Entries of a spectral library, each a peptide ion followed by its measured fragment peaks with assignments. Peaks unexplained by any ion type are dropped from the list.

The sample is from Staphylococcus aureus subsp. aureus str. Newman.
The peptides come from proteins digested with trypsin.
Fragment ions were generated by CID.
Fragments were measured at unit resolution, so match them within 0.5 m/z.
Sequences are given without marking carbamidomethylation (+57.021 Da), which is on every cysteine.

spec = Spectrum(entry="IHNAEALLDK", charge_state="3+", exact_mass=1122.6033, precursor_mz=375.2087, msms=[(147.1,46,"y1"),(244.6,64,"y4^2"),(251.1,10,"b2"),(262.2,47,"y2"),(280.1,37,"y5^2"),(283.1,91,"b5^2"),(318.8,100,"b6^2"),(357.2,77,"y3-H2O"),(436.2,21,"b4"),(488.3,91,"y4"),(559.3,90,"y5"),(565.3,42,"b5"),(636.3,91,"b6")])
Probability: 99%

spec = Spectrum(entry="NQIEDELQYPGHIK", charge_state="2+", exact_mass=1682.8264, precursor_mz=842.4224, msms=[(356.3,12,"b3"),(397.3,5,"y3"),(454.3,6,"y4"),(485.2,4,"b4"),(533.4,7,"y5-H2O"),(551.3,100,"y5"),(552.3,17,"y5 13C"),(600.3,9,"b5"),(696.5,6,"y6-H2O"),(712.5,10,"b6-NH3 or y12-H2O^2"),(714.5,64,"y6"),(715.5,15,"y6 13C"),(721.6,18,"y12^2"),(729.3,13,"b6"),(833.8,31,"prec-H2O^2"),(953.5,7,"b8-NH3"),(955.6,26,"y8"),(956.7,14,"y8 13C"),(970.5,18,"b8"),(971.6,6,"b8 13C"),(1084.7,16,"y9"),(1115.6,7,"b9-H2O"),(1133.6,35,"b9"),(1134.7,18,"b9 13C"),(1182.7,5,"y10-NH3"),(1199.7,29,"y10"),(1200.8,16,"y10 13C"),(1328.7,32,"y11"),(1329.8,24,"y11 13C"),(1424.6,6,"b12"),(1441.8,23,"y12"),(1442.9,17,"y12 13C")])
Probability: 99%

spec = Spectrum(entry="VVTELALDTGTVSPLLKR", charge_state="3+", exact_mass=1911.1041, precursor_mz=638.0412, msms=[(500.4,7,"b10^2"),(524.3,2,"b5-H2O"),(536.5,3,"y10^2"),(566.1,14,"y16-H2O^3"),(593.9,5,"y11^2"),(599.2,9,"y17-H2O^3"),(608.5,5,"y5-H2O"),(613.4,2,"b6"),(650.6,10,"y12^2"),(685.9,18,"y13^2"),(726.4,3,"b7"),(742.6,17,"y14^2"),(805.6,3,"b16^2"),(807.0,6,"y15^2"),(812.7,2,"y7"),(857.7,100,"y16^2")])
Probability: 99%